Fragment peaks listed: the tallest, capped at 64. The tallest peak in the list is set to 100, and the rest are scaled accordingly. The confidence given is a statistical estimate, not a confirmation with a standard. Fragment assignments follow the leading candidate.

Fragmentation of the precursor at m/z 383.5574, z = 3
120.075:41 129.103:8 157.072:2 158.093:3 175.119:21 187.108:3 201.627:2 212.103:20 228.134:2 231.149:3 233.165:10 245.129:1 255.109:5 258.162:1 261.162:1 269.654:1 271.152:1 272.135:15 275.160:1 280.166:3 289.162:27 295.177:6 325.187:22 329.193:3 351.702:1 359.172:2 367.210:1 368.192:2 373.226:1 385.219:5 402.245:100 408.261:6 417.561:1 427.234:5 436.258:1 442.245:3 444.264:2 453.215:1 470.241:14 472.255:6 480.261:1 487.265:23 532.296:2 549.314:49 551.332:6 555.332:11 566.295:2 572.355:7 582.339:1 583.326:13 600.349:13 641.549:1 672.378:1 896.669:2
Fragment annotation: 175.119 y1 +R | 289.162 y2 +N | 402.245 y3 +I | 201.627 y3++ | 549.314 y4 +F | 275.160 y4++ | 373.226 b3 +KFP | 487.265 b4 +N | 600.349 b5 +L | 158.093 y1-NH3 | 271.152 y2-H2O | 272.135 y2-NH3 | 385.219 y3-NH3 | 258.162 b2-H2O | 470.241 b4-NH3 | 582.339 b5-H2O | 583.326 b5-NH3 | 572.355 a5 | 212.103 PN internal | 228.134 NL internal | 245.129 FP internal | 325.187 PNL internal | 359.172 FPN internal | 472.255 FPNL internal
Sequence: KFPNLFINR (99%)
Mods: none
Chemical formula: C55H85N15O12
Monoisotopic mass: 1147.6502 Da
Backbone bonds with an ion: 6 of 8
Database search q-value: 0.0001
Protein match: Translocation protein SEC62 (PF3D7_1438100, Q8IL86)
Protein positions: 59-67
Precursor neutral mass: 1147.650 Da

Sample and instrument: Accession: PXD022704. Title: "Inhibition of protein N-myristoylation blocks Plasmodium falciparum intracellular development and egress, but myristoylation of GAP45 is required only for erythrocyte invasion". Source organism: Plasmodium falciparum 3D7. The study tests how inhibiting N-myristoyltransferase with IMP-1002 during schizogony affects protein myristoylation in synchronized blood-stage Plasmodium falciparum. Parasites were metabolically labelled with the myristic acid analogue YnMyr for 11 hours (34 to 45 hours post-invasion) in the presence of IMP-1002 or DMSO. Labelled proteins were click-tagged, enriched on neutravidin and quantified label-free, with 3 biological replicates each injected 3 times. Experimental condition: strain: 3D7; material: schizont-stage parasites (saponin-lysed infected erythrocytes); treatment: vehicle (DMSO); time: 11 hours labelling, 34 to 45 hours post-invasion; medium: RPMI 1640 with Albumax II; extract: YnMyr-labelled proteins, neutravidin enriched. Proteins were digested with trypsin. Spectrometer: Q Exactive.